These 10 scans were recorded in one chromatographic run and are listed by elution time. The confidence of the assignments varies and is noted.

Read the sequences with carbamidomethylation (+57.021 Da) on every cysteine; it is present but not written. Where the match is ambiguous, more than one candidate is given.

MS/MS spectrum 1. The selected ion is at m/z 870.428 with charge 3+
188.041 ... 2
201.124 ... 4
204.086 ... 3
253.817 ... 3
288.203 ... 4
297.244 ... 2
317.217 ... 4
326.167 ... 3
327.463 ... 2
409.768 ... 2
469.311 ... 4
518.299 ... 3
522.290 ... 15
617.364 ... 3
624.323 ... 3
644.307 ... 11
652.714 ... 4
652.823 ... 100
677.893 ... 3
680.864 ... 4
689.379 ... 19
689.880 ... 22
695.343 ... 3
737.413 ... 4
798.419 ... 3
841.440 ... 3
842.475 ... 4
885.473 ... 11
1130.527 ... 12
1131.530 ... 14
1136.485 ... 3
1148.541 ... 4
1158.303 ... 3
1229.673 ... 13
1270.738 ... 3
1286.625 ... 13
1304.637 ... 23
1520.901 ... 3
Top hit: unknown

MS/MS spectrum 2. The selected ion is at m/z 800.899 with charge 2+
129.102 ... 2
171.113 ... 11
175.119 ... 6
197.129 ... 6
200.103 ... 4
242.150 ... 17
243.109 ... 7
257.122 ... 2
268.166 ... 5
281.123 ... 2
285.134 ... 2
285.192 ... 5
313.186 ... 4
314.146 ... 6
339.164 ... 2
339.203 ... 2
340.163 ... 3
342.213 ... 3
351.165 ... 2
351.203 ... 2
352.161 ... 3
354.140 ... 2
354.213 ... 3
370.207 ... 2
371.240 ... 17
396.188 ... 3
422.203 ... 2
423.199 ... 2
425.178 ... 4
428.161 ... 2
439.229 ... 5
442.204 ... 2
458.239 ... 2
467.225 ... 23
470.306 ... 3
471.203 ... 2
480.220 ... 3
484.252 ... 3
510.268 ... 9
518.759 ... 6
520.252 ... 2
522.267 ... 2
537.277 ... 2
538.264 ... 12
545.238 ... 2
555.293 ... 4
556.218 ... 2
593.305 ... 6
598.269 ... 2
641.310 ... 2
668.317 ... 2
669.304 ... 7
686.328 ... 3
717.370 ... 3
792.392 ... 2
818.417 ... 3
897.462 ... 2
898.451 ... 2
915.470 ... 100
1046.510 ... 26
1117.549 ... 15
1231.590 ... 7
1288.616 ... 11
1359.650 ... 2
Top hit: LGAAGNAMPTSCVPVR
Chance of being right: 0.99
Lower-ranked matches: nothing close
Mods: only the fixed ones
Chemical formula: C66H113N21O21S2
Matched intensity: 80%
Matched peaks:
- 171.113: b2
- 175.119: y1
- 197.129: VP internal
- 200.103: GAA internal
- 242.150: b3
- 243.109: AGN internal
- 257.122: GAAG internal
- 285.192: a4
- 313.186: b4
- 314.146: AAGN internal
- 342.213: a5
- 354.213: y3-NH3
- 370.207: b5
- 371.240: y3
- 458.239: y8 2+
- 467.225: b6-NH3
- 470.306: y4
- 484.252: b6
- 537.277: b7-H2O
- 538.264: b7-NH3
- 545.238: PTSCV internal
- 555.293: b7
- 668.317: b8-H2O
- 669.304: b8-NH3
- 686.328: b8
- 717.370: y6
- 792.392: parent-NH3 2+
- 818.417: y7
- 897.462: y8-H2O
- 898.451: y8-NH3
- 915.470: y8
- 1046.510: y9
- 1117.549: y10
- 1231.590: y11
- 1288.616: y12
- 1359.650: y13

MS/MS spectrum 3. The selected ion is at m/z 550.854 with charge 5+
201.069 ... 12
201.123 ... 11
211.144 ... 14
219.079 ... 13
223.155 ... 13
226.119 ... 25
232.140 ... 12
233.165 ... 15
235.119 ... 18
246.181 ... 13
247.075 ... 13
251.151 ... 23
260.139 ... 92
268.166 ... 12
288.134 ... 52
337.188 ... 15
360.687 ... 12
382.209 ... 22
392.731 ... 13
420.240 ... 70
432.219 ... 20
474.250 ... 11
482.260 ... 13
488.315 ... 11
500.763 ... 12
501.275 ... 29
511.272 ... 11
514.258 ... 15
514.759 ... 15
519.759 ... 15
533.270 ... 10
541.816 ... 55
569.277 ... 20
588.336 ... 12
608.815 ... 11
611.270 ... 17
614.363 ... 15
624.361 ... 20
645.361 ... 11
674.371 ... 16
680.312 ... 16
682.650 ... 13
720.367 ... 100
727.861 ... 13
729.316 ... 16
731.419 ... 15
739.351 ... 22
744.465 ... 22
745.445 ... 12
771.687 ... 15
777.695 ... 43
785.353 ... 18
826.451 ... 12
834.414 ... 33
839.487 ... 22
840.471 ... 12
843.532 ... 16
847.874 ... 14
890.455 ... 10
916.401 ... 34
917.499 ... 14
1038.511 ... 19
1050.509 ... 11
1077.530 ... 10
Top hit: TWMDGLTLHDYSDHCSVNENKVK via the M+1 peak
Chance of being right: 0.90
Lower-ranked matches: nothing close
Mods: only the fixed ones
Chemical formula: C117H177N33O40S2
Matched intensity: 25%
Protein match: 26S proteasome non-ATPase regulatory subunit 14 (NEMVEDRAFT_v1g239961, A7RQF7)
Location: 225-247
Matched peaks:
- 246.181: y2
- 260.139: a2
- 288.134: b2
- 488.315: y4
- 611.270: y15 3+
- 682.650: y17 3+
- 739.351: y19 3+
- 777.695: y20 3+
- 847.874: y14 2+
- 916.401: y15 2+
- 917.499: y8
- 1077.530: y9

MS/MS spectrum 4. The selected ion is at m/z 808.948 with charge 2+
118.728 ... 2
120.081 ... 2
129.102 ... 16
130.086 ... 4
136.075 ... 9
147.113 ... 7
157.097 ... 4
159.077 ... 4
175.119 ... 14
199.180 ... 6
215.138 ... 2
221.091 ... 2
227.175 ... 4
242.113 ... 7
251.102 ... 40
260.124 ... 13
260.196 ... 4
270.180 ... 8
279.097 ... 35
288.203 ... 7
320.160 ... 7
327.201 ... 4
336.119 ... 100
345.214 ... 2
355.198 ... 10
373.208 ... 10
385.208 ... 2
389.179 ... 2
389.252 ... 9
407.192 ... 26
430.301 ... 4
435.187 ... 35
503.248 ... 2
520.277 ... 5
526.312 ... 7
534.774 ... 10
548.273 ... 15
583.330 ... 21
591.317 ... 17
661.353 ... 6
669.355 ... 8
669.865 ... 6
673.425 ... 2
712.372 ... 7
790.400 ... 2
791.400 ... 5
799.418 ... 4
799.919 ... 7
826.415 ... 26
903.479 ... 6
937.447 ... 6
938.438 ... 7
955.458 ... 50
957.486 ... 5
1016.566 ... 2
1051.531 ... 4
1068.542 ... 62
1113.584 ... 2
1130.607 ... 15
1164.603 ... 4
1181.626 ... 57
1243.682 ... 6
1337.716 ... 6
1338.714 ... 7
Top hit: TGTLINIDDKDGIIK via the M+1 peak
Chance of being right: 0.90
Lower-ranked matches: nothing close
Mods: none
Chemical formula: C70H122N18O25
Matched intensity: 14%
Protein match: Transcription elongation factor SPT5 (NEMVEDRAFT_v1g171618, A7SKK6)
Location: 453-467
Matched peaks:
- 129.102: y1-H2O
- 130.086: y1-NH3
- 147.113: y1
- 159.077: b2
- 242.113: b3-H2O
- 260.124: b3
- 260.196: y2
- 345.214: a4
- 355.198: b4-H2O
- 373.208: b4
- 430.301: y4
- 673.425: y6
- 903.479: y8
- 1016.566: y9
- 1113.584: y10-NH3
- 1130.607: y10
- 1243.682: y11

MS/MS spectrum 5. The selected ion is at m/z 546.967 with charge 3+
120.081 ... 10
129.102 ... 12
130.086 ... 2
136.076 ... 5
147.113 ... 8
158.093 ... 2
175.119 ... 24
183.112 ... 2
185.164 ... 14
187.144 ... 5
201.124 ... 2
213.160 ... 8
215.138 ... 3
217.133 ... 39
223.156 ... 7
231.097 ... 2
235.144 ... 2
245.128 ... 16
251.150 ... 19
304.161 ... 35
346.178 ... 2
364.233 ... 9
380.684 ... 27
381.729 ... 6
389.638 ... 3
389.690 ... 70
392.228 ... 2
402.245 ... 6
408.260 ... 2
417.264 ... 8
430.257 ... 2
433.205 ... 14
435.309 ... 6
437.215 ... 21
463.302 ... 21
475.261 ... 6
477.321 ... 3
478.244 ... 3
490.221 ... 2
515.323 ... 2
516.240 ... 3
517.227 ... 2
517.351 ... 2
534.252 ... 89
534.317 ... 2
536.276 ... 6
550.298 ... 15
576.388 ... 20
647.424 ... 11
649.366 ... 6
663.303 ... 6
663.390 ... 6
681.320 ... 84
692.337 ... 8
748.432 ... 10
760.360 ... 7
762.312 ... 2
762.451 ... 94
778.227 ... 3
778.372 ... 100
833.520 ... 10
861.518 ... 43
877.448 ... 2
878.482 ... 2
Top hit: no confident match

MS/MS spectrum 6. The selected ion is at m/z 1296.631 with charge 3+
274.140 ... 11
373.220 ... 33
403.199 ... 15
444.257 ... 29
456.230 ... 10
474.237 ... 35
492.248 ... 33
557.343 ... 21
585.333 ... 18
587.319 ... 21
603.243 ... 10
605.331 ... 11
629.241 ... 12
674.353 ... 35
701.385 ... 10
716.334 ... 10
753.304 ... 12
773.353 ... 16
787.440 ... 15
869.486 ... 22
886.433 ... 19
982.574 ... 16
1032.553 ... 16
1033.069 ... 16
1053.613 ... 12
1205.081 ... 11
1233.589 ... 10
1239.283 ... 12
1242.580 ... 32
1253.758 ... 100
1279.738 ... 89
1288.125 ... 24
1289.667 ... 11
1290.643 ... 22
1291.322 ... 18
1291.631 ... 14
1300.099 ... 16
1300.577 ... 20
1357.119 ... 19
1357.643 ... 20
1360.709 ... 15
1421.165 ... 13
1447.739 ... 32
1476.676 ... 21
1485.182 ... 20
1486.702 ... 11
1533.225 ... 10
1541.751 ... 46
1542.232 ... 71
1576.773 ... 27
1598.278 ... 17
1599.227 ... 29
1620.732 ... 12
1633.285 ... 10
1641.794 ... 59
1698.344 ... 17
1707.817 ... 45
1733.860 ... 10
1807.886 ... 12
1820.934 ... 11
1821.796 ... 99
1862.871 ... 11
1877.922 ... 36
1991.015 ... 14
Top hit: TATFAISILQEIDTNYKDKNGCDCCQALVLAPTR via the M+1 peak
Chance of being right: 0.90
Lower-ranked matches: nothing close
Mods: only the fixed ones
Chemical formula: C165H268N46O56S3
Matched intensity: 39%
Protein match: RNA helicase (NEMVEDRAFT_v1g236625, A7RTJ5)
Location: 84-117
Matched peaks:
- 274.140: b3
- 373.220: y3
- 403.199: b4-H2O
- 444.257: y4
- 474.237: b5-H2O
- 492.248: b5
- 557.343: y5
- 587.319: b6-H2O
- 605.331: b6
- 674.353: b7-H2O
- 773.353: y13-H2O 2+
- 787.440: b8-H2O
- 1233.589: b22-H2O 2+
- 1242.580: y21 2+
- 1290.643: parent-NH3 3+
- 1291.631: b23-NH3 2+
- 1421.165: y24 2+
- 1476.676: y25-NH3 2+
- 1485.182: y25 2+
- 1533.225: y26-NH3 2+
- 1541.751: y26 2+
- 1598.278: y27 2+
- 1620.732: y14
- 1633.285: y28-NH3 2+
- 1641.794: y28 2+
- 1698.344: y29 2+
- 1733.860: y30 2+
- 1862.871: y16

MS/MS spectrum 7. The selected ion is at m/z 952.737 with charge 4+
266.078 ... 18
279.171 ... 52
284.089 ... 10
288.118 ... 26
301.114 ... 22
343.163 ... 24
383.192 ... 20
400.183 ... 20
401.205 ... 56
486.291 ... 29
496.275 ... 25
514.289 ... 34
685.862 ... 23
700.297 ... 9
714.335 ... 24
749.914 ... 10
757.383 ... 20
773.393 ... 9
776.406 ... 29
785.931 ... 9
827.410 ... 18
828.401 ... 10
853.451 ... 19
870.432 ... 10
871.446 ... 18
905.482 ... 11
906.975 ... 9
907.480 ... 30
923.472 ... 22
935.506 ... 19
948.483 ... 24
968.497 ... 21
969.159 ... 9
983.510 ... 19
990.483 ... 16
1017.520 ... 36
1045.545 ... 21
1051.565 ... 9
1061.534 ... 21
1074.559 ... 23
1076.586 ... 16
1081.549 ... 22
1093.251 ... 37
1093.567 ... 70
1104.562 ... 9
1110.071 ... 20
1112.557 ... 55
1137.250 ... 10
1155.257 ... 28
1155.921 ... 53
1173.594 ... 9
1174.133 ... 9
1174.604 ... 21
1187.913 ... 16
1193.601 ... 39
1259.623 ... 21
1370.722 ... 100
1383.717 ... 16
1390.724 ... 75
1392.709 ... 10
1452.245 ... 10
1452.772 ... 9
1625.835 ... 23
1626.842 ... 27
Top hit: DINGEGGIFTLDDLKEYIAGDAKPVIAYLGHMNGAK via the M+2 peak
Chance of being right: 0.90
Lower-ranked matches: nothing close
Mods: none
Chemical formula: C170H265N43O54S
Matched intensity: 34%
Protein match: Gamma-glutamyltransferase (NEMVEDRAFT_v1g100407, A7S179)
Location: 233-268
Matched peaks:
- 301.114: NGE internal
- 343.163: b3
- 400.183: b4
- 685.862: y13 2+
- 714.335: y7
- 749.914: y14 2+
- 827.410: y8
- 871.446: y17 2+
- 906.975: y18 2+
- 907.480: y18 2+ isotope
- 923.472: y35 4+
- 968.497: y27 3+
- 990.483: y9
- 1017.520: y28 3+
- 1061.534: y10
- 1093.251: y31 3+
- 1155.257: y33 3+
- 1173.594: y22 2+
- 1174.604: y11
- 1370.722: y13
- 1392.709: y26-H2O 2+
- 1452.245: y27 2+

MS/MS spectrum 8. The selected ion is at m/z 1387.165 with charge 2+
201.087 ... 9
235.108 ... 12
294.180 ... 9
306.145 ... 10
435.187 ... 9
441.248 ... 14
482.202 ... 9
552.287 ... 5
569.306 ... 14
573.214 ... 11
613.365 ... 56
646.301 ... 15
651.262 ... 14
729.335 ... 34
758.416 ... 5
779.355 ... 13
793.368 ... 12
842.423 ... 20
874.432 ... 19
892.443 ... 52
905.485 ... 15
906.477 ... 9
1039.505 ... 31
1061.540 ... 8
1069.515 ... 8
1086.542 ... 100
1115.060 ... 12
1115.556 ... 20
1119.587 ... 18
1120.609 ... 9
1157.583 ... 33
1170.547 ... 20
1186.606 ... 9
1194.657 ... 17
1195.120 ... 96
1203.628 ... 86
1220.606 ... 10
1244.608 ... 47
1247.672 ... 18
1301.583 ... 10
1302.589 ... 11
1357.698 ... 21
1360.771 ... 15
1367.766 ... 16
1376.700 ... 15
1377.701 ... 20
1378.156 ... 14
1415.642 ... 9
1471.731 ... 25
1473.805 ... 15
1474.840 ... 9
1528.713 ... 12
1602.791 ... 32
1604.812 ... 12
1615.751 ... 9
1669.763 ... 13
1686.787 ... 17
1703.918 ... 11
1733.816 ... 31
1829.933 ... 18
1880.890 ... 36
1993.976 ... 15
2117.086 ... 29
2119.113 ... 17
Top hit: YAAETDKLFMMNLSAPFLCQFFK via the M+1 peak
Chance of being right: 0.99
Lower-ranked matches: nothing close
Mods: only the fixed ones
Chemical formula: C129H190N28O34S3
Matched intensity: 57%
Protein match: Adenosine kinase (NEMVEDRAFT_v1g163941, A7RXR7)
Location: 192-214
Matched peaks:
- 201.087: AE internal
- 235.108: b2
- 294.180: y2
- 306.145: b3
- 435.187: b4
- 441.248: y3
- 552.287: y4-NH3
- 569.306: y4
- 646.301: PFLCQ internal
- 651.262: b6
- 729.335: y5
- 779.355: b7
- 793.368: y13-NH3 2+
- 842.423: y6
- 874.432: b8-H2O
- 892.443: b8
- 1039.505: b9
- 1061.540: y17 2+
- 1069.515: y8-NH3
- 1086.542: y8
- 1157.583: y9
- 1170.547: b10
- 1244.608: y10
- 1301.583: b11
- 1302.589: b11 isotope
- 1357.698: y11
- 1378.156: parent-NH3 2+
- 1415.642: b12
- 1471.731: y12
- 1528.713: b13
- 1602.791: y13
- 1615.751: b14
- 1669.763: b15-NH3
- 1686.787: b15
- 1733.816: y14
- 1880.890: y15
- 1993.976: y16

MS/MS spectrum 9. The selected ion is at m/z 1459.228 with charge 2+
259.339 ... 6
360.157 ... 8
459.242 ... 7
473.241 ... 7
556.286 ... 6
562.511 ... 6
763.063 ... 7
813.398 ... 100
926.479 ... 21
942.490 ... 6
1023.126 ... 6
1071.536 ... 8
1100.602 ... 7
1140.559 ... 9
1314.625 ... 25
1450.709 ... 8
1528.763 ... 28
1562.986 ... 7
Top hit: VMEIVQELESMVTIECVIPQEFHR via the M+1 peak
Chance of being right: 0.90
Lower-ranked matches: nothing close
Mods: only the fixed ones
Chemical formula: C127H206N32O40S3
Matched intensity: 81%
Protein match: K Homology domain-containing protein (NEMVEDRAFT_v1g211503, A7SFJ6)
Location: 762-785
Matched peaks:
- 360.157: b3
- 459.242: y3
- 473.241: b4
- 813.398: y6
- 926.479: y7
- 942.490: b8
- 1071.536: b9
- 1140.559: b10-H2O
- 1314.625: y10
- 1528.763: y12

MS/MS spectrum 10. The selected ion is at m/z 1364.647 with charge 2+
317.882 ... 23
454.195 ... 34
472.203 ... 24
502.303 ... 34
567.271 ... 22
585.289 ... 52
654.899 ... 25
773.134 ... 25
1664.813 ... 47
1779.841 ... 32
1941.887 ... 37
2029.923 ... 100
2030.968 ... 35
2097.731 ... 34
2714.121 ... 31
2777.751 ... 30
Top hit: AVEGDILSYDFMSLCHWLSN(+0.98)QLK via the M+1 peak
Chance of being right: 0.45
Lower-ranked matches: AVEGDILSYDFMSLCHWLSNQ(+0.98)LK via the M+1 peak (prob. 0.15)
Matched peaks for the leading candidate:
- 454.195: b5-H2O
- 472.203: b5
- 567.271: b6-H2O
- 585.289: b6
- 1664.813: y13
- 1779.841: y14
- 2029.923: y16

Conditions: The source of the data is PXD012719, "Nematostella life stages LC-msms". The biological source of the sample is Nematostella vectensis. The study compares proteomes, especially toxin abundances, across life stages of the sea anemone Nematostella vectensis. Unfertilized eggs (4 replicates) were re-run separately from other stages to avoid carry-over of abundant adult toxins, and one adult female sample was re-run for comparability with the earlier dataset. Enzyme: trypsin. Precursors were fragmented using HCD; instrument: Q Exactive.